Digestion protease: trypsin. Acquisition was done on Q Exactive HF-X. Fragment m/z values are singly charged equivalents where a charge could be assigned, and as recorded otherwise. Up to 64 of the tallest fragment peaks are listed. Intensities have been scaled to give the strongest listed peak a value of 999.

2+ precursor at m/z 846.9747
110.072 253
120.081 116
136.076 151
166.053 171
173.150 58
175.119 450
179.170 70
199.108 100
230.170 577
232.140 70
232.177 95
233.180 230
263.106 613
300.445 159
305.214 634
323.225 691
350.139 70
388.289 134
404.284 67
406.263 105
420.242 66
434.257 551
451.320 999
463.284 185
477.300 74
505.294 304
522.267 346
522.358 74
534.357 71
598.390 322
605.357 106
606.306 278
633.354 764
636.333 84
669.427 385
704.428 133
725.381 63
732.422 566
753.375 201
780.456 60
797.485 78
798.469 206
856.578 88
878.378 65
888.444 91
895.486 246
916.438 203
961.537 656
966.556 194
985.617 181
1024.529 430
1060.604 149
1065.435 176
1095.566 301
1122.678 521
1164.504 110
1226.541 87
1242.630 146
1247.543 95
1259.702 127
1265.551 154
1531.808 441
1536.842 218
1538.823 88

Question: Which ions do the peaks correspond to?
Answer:
451.32	y1
598.39	y2
669.43	y3
798.47	y4
961.54	y5
1060.60	y6
1259.70	y8
434.26	b1
505.29	b2
633.35	b3
732.42	b4
895.49	b5
1024.53	b6
1095.57	b7
1242.63	b8
780.46	y4-H2O
406.26	a1
477.30	a2
605.36	a3
704.43	a4
120.08	immonium F
136.08	immonium Y
305.21	cleaved tag

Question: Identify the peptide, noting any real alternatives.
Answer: (+304.21)-EAQVYQ(+0.98)AFK(+304.21), 99%

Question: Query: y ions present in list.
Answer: y1, y2, y3, y4, y5, y6 and y8.

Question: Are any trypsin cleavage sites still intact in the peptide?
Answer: Zero.

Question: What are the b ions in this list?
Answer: b1, b2, b3, b4, b5, b6, b7 and b8.

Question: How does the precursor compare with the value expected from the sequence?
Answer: Taking 846.9763 as the calculated m/z, the error equals -1.8 ppm.